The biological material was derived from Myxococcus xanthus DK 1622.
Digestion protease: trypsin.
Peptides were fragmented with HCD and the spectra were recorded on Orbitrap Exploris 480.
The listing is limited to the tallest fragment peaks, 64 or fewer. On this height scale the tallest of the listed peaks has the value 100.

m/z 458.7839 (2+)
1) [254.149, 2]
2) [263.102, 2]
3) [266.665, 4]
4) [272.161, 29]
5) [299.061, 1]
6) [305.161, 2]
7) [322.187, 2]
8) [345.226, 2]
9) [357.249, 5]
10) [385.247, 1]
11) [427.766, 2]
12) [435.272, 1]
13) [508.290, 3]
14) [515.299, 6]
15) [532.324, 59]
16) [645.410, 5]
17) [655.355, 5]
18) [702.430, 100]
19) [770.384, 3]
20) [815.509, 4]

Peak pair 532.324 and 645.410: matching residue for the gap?
Difference 113.086, in line with leucine or isoleucine (L/I) (residue mass 113.084).

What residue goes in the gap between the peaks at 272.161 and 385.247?
The peaks are 113.086 apart, matching leucine or isoleucine (L/I) with residue mass 113.084.

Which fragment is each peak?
{"322.19": "y2 +FR", "435.27": "y3 +L", "532.32": "y4 +P", "266.67": "y4 2+", "645.41": "y5 +L", "702.43": "y6 +G", "815.51": "y7 +L", "272.16": "b3 +TLG", "385.25": "b4 +L", "305.16": "y2-NH3", "515.30": "y4-NH3", "254.15": "b3-H2O", "357.25": "a4"}

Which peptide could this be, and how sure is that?
TLGLPLFR, probability 99%

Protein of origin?
Immunity MXAN-0049 protein domain-containing protein (MXAN_2099, Q1DAJ6), residues 110 to 117.

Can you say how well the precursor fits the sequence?
Compared with the calculated m/z (458.7844), the error amounts to -1.0 ppm.

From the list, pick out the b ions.
b3 and b4.

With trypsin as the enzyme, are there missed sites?
None were missed.